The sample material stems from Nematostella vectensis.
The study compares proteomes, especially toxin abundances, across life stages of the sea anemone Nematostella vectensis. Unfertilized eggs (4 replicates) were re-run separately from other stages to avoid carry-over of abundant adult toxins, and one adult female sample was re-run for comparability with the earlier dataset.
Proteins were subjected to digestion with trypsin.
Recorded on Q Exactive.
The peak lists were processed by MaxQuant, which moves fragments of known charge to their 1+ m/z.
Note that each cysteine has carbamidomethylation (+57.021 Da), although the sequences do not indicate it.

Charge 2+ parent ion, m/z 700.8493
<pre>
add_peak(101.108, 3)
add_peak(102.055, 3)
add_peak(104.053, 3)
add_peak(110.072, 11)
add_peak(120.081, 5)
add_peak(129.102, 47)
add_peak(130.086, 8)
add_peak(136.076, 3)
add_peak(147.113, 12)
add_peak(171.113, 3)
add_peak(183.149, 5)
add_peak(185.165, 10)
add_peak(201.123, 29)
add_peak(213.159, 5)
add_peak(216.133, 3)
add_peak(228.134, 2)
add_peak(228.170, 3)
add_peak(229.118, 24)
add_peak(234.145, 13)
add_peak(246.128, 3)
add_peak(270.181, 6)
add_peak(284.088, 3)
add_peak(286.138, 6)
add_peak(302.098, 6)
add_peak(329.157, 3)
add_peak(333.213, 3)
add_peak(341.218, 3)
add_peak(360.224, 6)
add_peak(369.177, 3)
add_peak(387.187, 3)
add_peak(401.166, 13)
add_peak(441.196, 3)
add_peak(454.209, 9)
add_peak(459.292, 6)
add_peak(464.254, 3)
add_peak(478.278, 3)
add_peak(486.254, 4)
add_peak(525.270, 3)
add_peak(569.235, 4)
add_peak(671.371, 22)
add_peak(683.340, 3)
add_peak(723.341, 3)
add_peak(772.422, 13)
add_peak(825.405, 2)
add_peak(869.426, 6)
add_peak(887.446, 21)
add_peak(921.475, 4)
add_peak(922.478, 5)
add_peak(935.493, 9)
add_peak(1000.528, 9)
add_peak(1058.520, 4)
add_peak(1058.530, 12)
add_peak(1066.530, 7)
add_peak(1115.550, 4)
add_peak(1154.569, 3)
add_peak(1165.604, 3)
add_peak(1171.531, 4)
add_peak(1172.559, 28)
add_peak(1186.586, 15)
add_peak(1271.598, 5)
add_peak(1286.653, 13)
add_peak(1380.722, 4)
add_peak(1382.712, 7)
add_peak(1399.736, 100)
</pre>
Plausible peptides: {"VEGDVDTPDINVK": "probable, 90%"}
Modified residues: none; Formula: C59H97N15O24; Monoisotopic mass: 1399.6831 Da; Mass error: +0.7 ppm; Cleavages seen: 5 of 12; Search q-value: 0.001; Neutral mass: 1399.684 Da
Peaks accounted for:
<pre>
add_peak(101.108, 3) <Imm-K>
add_peak(102.055, 3) <Imm-E>
add_peak(104.053, 3) <?>
add_peak(110.072, 11) <?>
add_peak(120.081, 5) <?>
add_peak(129.102, 47) <y1-18>
add_peak(130.086, 8) <y1-17>
add_peak(136.076, 3) <?>
add_peak(147.113, 12) <y1>
add_peak(171.113, 3) <?>
add_peak(183.149, 5) <?>
add_peak(185.165, 10) <?>
add_peak(201.123, 29) <a2>
add_peak(213.159, 5) <?>
add_peak(216.133, 3) <?>
add_peak(228.134, 2) <?>
add_peak(228.170, 3) <y2-18>
add_peak(229.118, 24) <b2>
add_peak(234.145, 13) <?>
add_peak(246.128, 3) <?>
add_peak(270.181, 6) <?>
add_peak(284.088, 3) <internal EGD-18>
add_peak(286.138, 6) <b3>
add_peak(302.098, 6) <internal EGD>
add_peak(329.157, 3) <?>
add_peak(333.213, 3) <?>
add_peak(341.218, 3) <?>
add_peak(360.224, 6) <y3>
add_peak(369.177, 3) <?>
add_peak(387.187, 3) <?>
add_peak(401.166, 13) <b4>
add_peak(441.196, 3) <?>
add_peak(454.209, 9) <?>
add_peak(459.292, 6) <?>
add_peak(464.254, 3) <?>
add_peak(478.278, 3) <?>
add_peak(486.254, 4) <?>
add_peak(525.270, 3) <?>
add_peak(569.235, 4) <?>
add_peak(671.371, 22) <?>
add_peak(683.340, 3) <?>
add_peak(723.341, 3) <?>
add_peak(772.422, 13) <?>
add_peak(825.405, 2) <?>
add_peak(869.426, 6) <?>
add_peak(887.446, 21) <?>
add_peak(921.475, 4) <?>
add_peak(922.478, 5) <?>
add_peak(935.493, 9) <?>
add_peak(1000.528, 9) <y9>
add_peak(1058.520, 4) <?>
add_peak(1058.530, 12) <?>
add_peak(1066.530, 7) <?>
add_peak(1115.550, 4) <y10>
add_peak(1154.569, 3) <y11-18>
add_peak(1165.604, 3) <?>
add_peak(1171.531, 4) <?>
add_peak(1172.559, 28) <?>
add_peak(1186.586, 15) <?>
add_peak(1271.598, 5) <?>
add_peak(1286.653, 13) <?>
add_peak(1380.722, 4) <?>
add_peak(1382.712, 7) <?>
add_peak(1399.736, 100) <?>
</pre>